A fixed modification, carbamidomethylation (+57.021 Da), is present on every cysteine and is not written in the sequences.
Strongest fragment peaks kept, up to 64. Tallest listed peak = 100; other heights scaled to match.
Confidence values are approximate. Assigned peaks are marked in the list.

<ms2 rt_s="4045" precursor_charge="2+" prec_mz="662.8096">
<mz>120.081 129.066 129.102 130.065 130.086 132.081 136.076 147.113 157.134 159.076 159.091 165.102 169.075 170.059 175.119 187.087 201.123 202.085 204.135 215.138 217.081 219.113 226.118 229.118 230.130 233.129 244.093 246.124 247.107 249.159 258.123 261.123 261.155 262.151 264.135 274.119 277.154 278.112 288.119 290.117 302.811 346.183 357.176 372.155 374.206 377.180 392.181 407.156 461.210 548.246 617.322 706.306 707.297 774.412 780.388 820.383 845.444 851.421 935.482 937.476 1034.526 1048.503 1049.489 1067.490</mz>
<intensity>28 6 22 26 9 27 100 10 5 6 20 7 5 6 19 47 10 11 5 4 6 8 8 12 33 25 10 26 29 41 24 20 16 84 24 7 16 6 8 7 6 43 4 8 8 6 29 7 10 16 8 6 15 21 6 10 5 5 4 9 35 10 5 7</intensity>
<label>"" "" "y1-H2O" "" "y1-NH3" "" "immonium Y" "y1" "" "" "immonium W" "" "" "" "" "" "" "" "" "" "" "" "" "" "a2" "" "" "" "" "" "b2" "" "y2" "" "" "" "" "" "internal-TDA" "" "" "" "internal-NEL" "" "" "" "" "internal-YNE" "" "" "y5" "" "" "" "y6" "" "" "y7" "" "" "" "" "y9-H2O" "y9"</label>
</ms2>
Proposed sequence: AWTDAYNELNK (98%)
Mods: none | Formula: C59H85N15O20 | Theoretical neutral mass: 1323.6095 Da | Mass error: -3.7 ppm | Backbone bonds with an ion: 6 of 10 | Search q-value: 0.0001 | From protein: Flagellar hook-associated protein 2 (fliD, B4EYK6) | Taxon: Proteus mirabilis | Neutral mass: 1323.605 Da

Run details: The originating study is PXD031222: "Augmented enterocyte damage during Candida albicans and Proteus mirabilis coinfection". Organisms in this study: Candida albicans and Proteus mirabilis HI4320. Recorded for this sample: strain: HI4320; medium: KBM cell culture medium; treatment: none (unconditioned medium); time: 5 h. The peptides result from digestion with trypsin. Measured on Q Exactive HF.